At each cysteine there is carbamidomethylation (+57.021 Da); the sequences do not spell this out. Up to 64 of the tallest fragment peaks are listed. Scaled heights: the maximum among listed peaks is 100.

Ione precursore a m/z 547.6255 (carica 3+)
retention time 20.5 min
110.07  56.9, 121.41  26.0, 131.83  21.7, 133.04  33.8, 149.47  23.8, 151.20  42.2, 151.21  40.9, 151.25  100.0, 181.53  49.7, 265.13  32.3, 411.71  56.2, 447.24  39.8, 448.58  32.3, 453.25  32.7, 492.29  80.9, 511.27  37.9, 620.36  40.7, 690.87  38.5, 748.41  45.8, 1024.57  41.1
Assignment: HKKNQDAAQQFLGR - 90%
Mods: none | Molecular formula: C70H113N25O21 | Calculated monoisotopic mass: 1639.8543 Da | Explained intensity: 41% | Protein: Spectrin beta chain, non-erythrocytic 2 (SPTBN2, O15020) | Protein positions: 1260-1273 | Organism: Homo sapiens
Peaks accounted for:
110.07  56.9 Imm-H, 121.41  26.0 ?, 131.83  21.7 ?, 133.04  33.8 ?, 149.47  23.8 ?, 151.20  42.2 ?, 151.21  40.9 ?, 151.25  100.0 ?, 181.53  49.7 ?, 265.13  32.3 ?, 411.71  56.2 b7++, 447.24  39.8 b8++, 448.58  32.3 ?, 453.25  32.7 ?, 492.29  80.9 y4+, 511.27  37.9 b9++, 620.36  40.7 y5+, 690.87  38.5 ?, 748.41  45.8 y6+, 1024.57  41.1 ?

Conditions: Sample from Homo sapiens. Sample details: strain: HAP1; material: cells; genotype: ADO knockout, transfected with JUNB-FLAG plasmid; health: chronic myelogenous leukemia derived cell line; treatment: non-targeting control siRNA; dose: 25 nM siRNA; medium: IMDM; extract: JUNB-FLAG immunoprecipitation (Flag-Trap), Arg-C digest. Run on Orbitrap Eclipse, fragmented with HCD.